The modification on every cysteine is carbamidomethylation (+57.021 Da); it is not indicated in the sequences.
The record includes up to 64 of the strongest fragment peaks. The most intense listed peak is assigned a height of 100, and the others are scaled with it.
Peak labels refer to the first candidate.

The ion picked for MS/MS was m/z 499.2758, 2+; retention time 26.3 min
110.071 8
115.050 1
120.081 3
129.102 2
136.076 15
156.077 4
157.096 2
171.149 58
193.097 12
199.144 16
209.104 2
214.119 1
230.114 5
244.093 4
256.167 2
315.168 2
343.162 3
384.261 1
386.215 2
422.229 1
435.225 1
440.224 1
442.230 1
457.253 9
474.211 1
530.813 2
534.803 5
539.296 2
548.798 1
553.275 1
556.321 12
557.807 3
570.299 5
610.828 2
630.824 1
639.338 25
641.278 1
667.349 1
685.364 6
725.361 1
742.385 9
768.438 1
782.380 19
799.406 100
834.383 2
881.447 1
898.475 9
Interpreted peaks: {"y1-H2O": 115.05, "int(VG-CO)": 129.10, "int(VG)": 157.10, "a2": 171.15, "b2": 199.14, "int(VGG)": 214.12, "y2": 230.11, "int(GGE)": 244.09, "b3": 256.17, "int(VGGE)": 343.16, "y3": 386.22, "y4-NH3": 440.22, "b5": 442.23, "y4": 457.25, "y5-NH3": 539.30, "y5": 556.32, "y6-H2O": 667.35, "y6": 685.36, "y7-NH3": 725.36, "y7": 742.39, "b8": 768.44, "y8-NH3": 782.38, "y8": 799.41, "y9-NH3": 881.45, "y9": 898.48}
Suggested sequence: VVGGEVARPN [almost certain]
Chemical formula: C42H72N14O14
Calculated mass: 996.5352 Da
Mass error: +1.8 ppm
Share of listed intensity explained: 73%
Bonds covered: 8 of 9
Species: Danio rerio
Observed mass: 996.537 Da
Cleavage: one end was not made by the enzyme
Stretches of unproven order: P9-N10

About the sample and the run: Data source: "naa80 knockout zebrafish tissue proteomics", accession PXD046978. The sample under study is from Danio rerio. Digestion: trypsin. Instrument = Orbitrap Exploris 480; fragmentation = HCD.